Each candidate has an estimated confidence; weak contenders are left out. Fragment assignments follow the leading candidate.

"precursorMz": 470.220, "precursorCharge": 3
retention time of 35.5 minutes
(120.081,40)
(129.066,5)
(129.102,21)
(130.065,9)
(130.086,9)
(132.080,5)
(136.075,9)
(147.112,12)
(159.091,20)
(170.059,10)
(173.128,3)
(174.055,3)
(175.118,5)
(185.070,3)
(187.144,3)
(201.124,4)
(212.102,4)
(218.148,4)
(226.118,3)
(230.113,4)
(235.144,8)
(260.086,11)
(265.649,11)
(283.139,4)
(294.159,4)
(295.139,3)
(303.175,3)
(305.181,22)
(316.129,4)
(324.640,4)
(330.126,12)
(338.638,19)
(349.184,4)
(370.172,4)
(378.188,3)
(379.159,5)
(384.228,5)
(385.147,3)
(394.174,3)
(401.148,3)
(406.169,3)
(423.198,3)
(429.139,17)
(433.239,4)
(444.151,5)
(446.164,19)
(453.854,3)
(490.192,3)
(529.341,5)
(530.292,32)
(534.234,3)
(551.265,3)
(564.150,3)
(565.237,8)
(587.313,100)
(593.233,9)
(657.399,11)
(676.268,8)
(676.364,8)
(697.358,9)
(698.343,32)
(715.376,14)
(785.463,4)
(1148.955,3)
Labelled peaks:
| m/z | ion |
|---|---|
| 147.11 | y1 |
| 218.15 | y2 |
| 305.18 | y3 |
| 433.24 | y4 |
| 530.29 | y5 |
| 265.65 | y5++ |
| 587.31 | y6 |
| 294.16 | y6++ |
| 715.38 | y7 |
| 446.16 | b4 |
| 593.23 | b5 |
| 129.10 | y1-H2O |
| 130.09 | y1-NH3 |
| 201.12 | y2-NH3 |
| 697.36 | y7-H2O |
| 698.34 | y7-NH3 |
| 349.18 | y7-H2O++ |
| 676.27 | b6-H2O |
| 565.24 | a5 |
| 212.10 | TQ-H2O internal |
| 226.12 | PQ internal |
| 230.11 | TQ internal |
| 260.09 | SGD internal |
| 283.14 | QGP internal |
| 370.17 | GPQS internal |
| 120.08 | imm(F) |
| 159.09 | imm(W) |
Matches:
  WSGDFTQGPQSAK (very strong)
Mods: none
Elemental formula: C62H89N17O21
Source protein: Interleukin-1 receptor type 1 (IL1R1, P14778)
Location: 515-527
Taxon: Homo sapiens

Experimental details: Biological source: Homo sapiens. The protease used was trypsin. Ion dissociation was performed by HCD.